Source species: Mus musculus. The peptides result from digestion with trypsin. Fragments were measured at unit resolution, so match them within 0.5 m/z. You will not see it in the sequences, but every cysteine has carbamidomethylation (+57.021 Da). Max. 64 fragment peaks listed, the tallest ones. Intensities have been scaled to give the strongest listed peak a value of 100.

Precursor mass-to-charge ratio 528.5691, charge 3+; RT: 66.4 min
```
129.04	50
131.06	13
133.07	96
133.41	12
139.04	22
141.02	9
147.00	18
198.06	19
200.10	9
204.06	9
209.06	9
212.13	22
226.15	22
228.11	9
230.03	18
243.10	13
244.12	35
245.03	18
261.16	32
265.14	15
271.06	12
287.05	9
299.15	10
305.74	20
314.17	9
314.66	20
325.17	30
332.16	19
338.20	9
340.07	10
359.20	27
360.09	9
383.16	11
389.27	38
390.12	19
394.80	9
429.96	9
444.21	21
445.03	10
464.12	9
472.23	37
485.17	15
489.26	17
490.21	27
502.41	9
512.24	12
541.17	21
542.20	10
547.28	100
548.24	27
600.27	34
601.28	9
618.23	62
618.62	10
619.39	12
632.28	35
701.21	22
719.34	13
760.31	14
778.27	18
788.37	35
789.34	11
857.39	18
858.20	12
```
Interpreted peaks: 147.00 -> y1 +K; 261.16 -> y2 +N; 332.16 -> y3 +A; 389.27 -> y4 +G; 490.21 -> y5 +T; 547.28 -> y6 +G; 618.23 -> y7 +A; 778.27 -> y8 +C; 359.20 -> b3 +FPN; 472.23 -> b4 +L; 632.28 -> b5 +C; 129.04 -> y1-H2O; 243.10 -> y2-H2O; 244.12 -> y2-NH3; 314.17 -> y3-H2O; 788.37 -> b7-H2O; 394.80 -> b7-H2O²⁺; 444.21 -> a4; 719.34 -> b6 or b14²⁺; 360.09 -> b3 iso1; 548.24 -> y6 iso1; 789.34 -> b7-H2O iso1
Matches:
1) FPNLCSSCAGTGANK (confidence 98%)
Molecular formula: C64H102N20O23S2
Mass error: -0.8 ppm
Explained intensity: 48%
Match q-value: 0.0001
Protein match: Lactotransferrin (Ltf, P08071)
Protein's organism: Mus musculus
Stretches of unproven order: F1-N3